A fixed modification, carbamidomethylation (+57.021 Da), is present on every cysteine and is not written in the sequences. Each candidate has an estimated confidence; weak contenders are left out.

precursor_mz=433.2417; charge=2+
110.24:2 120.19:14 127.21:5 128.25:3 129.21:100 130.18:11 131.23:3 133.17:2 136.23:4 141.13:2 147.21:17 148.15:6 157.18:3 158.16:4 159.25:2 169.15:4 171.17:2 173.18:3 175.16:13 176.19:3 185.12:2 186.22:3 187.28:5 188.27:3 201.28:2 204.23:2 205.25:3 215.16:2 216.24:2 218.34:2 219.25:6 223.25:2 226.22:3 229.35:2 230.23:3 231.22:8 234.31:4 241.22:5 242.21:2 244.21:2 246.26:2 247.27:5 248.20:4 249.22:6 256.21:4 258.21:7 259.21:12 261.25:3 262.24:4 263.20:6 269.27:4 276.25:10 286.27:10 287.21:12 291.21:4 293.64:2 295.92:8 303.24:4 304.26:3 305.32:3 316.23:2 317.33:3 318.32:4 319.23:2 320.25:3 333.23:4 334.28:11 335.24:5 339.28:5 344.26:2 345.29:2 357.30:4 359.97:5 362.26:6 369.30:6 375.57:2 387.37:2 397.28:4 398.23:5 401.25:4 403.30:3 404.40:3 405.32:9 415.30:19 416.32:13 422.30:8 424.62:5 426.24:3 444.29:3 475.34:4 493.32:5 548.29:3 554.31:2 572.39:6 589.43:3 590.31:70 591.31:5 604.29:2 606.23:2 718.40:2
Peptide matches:
* FKPASTSK [99%]
Calculated monoisotopic mass: 864.4705 Da; Bonds covered: 5 of 7; Measured neutral mass: 864.469 Da; Stretches of unproven order: F1-K2, S5-T6
Ions assigned: 129.21 -> y1-H2O | 147.21 -> y1 | 234.31 -> y2 | 258.21 -> b2-H2O | 259.21 -> b2-NH3 | 276.25 -> b2 | 295.92 -> y6++ | 405.32 -> y4-NH3 | 422.30 -> y4 | 444.29 -> b4 | 493.32 -> y5 | 590.31 -> y6 | 591.31 -> y6 M+1

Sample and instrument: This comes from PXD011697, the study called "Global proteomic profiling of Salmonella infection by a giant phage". Taxon: Salmonella phage SPN3US. Sample conditions: material: cells; medium: M9CA medium with glucose. Proteins were digested with trypsin. The experiment used Orbitrap Fusion Lumos as its mass spectrometer. Low-resolution MS/MS; allow 0.5 m/z on fragment masses.